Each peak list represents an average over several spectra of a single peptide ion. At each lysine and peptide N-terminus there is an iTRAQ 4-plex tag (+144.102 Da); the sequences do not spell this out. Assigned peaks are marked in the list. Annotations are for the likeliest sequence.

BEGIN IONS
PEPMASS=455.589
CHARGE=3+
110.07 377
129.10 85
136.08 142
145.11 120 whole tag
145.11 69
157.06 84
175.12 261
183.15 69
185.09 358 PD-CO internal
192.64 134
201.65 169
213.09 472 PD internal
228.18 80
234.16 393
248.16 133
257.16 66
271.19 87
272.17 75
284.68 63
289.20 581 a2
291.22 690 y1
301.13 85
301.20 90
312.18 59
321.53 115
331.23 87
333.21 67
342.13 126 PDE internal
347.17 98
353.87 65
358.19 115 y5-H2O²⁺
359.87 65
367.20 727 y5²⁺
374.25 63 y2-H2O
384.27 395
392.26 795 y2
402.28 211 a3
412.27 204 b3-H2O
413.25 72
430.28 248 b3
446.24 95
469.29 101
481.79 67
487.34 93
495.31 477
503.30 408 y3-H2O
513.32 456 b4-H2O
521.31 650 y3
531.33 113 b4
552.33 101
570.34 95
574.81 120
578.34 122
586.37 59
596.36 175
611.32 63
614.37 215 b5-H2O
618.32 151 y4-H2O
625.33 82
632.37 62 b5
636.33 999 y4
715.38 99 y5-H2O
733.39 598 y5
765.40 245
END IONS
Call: ATITTPDETK
Confidence: high, 99%
Monoisotopic mass: 1363.7438 Da | Explained intensity: 61% | Backbone bonds with an ion: 7 of 9

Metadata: Source organism: Plasmodium falciparum. These are HCD spectra.